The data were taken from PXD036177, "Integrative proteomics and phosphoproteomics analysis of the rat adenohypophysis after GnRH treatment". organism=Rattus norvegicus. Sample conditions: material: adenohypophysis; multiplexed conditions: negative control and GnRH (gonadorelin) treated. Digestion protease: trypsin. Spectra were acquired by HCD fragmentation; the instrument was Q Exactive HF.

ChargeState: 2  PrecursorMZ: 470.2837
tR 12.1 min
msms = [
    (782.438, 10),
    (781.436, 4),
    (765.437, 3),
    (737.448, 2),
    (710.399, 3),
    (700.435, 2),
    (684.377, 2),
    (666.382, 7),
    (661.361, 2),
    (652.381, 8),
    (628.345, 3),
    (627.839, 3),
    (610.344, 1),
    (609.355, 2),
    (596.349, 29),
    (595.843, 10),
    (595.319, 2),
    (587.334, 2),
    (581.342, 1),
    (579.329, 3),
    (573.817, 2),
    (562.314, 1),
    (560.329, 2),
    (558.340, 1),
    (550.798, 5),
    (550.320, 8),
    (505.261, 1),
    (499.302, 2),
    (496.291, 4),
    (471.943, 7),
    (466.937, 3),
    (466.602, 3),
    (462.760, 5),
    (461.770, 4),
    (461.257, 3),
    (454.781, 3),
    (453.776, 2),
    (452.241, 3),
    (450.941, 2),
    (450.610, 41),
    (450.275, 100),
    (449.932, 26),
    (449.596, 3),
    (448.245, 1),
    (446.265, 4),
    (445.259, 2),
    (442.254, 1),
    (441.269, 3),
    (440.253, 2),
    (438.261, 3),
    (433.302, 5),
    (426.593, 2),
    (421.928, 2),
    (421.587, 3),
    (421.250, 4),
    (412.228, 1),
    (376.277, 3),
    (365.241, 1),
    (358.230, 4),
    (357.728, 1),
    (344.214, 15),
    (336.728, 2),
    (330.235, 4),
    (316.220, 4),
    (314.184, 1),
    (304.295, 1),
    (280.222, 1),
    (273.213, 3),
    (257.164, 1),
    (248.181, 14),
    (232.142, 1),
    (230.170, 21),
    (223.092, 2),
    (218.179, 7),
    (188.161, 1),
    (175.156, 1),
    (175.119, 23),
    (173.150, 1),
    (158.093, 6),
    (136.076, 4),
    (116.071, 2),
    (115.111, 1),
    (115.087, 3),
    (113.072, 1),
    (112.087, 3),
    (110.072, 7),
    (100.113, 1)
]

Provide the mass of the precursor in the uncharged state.
938.553 Da, found by subtracting 1.00728 from the m/z and multiplying the difference by 2.

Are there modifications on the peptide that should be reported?
Yes, the peptide carries a TMT 6/10/11-plex tag on the N-terminus.

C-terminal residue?
Arginine [R].

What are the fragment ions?
y1 +R = 175.119, y5 = 499.302, y6 +P = 596.349, b1 +(+229.16)-N = 344.214, b2 +P = 441.269, b4 +PA = 609.355, b5 +G = 666.382, b6 +V = 765.437, y1-17 = 158.093, y2-17 = 257.164, y3-17 = 314.184, y6-17 = 579.329, a1 = 316.220, a6 = 737.448, precursor-17^2 = 461.770, Imm-R-17 = 112.087, intact tag = 230.170

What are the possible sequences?
(+229.16)-NPPAGVR (0.95)

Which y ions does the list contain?
y1, y5 and y6.

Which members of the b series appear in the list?
b1, b2, b4, b5 and b6.

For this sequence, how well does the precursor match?
The m/z should be 470.2823 in theory, so the error is +3.0 ppm.

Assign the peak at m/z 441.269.
The peak at m/z 441.269 is the ion b2, which here means the first 2 residues (NP), charge 1+.